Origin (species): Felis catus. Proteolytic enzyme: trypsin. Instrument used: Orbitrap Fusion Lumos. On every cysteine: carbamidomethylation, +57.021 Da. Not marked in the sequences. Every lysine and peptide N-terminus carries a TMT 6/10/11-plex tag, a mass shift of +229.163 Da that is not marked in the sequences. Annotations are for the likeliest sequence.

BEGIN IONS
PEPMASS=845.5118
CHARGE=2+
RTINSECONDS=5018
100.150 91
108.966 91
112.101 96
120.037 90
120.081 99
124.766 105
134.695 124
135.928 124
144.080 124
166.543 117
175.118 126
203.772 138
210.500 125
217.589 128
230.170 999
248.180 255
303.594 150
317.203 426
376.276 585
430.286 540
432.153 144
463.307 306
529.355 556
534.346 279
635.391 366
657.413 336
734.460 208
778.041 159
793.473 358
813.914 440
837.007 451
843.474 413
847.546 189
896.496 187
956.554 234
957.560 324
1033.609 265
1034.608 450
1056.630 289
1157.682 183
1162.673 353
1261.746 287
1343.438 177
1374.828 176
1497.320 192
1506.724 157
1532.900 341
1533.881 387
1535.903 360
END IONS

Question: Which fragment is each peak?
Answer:
230.170	cleaved tag
376.276	y1
529.355	b3
430.286	b2
317.203	b1
843.474	b6
635.391	y4
657.413	b4
463.307	y2
534.346	y3
1033.609	y8
956.554	b7
734.460	y5
847.546	y6

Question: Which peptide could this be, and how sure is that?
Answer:
  SLVQGELVTASK	very high

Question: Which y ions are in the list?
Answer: y1, y2, y3, y4, y5, y6 and y8.

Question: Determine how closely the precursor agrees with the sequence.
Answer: The calculated m/z equals 845.5112; accordingly, the error equals +0.7 ppm.

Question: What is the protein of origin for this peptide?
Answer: Class II aldolase/adducin N-terminal domain-containing protein (ADD1, A0ABI7ZW12), residues 532 to 543.